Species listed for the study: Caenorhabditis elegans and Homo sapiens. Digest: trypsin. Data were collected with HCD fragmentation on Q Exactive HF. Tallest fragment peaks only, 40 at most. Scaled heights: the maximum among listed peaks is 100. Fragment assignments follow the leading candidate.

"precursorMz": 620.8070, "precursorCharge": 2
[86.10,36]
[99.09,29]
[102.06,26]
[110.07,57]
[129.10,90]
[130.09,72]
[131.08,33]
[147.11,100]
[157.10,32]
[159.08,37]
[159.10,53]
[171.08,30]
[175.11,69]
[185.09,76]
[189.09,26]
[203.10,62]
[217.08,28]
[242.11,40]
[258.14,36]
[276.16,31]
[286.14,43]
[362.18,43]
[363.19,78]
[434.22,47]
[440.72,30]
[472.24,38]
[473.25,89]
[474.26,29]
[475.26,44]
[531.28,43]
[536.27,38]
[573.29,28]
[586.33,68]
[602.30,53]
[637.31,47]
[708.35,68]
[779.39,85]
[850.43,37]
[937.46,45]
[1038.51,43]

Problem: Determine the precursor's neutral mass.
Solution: 1239.599 Da = 2 × (m/z − 1.00728).

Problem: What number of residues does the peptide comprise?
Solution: Its length is 14 residues.

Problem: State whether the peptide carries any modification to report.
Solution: No, nothing to report.

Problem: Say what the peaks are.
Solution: {"147.11": "y1", "536.27": "y6", "637.31": "y7", "708.35": "y8", "779.39": "y9", "850.43": "y10", "937.46": "y11", "1038.51": "y12", "203.10": "b2", "129.10": "y1-H2O", "130.09": "y1-NH3", "185.09": "b2-H2O", "286.14": "b3-H2O", "175.11": "a2", "276.16": "a3", "131.08": "SA-CO internal", "159.08": "SA internal", "171.08": "TS-H2O internal", "189.09": "TS internal"}

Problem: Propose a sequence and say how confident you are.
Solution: TTTSAAATSGSSAK, very strong

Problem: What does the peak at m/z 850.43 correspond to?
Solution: The peak at m/z 850.43 belongs to y10, i.e. the last 10 residues (AAATSGSSAK), charge 1+.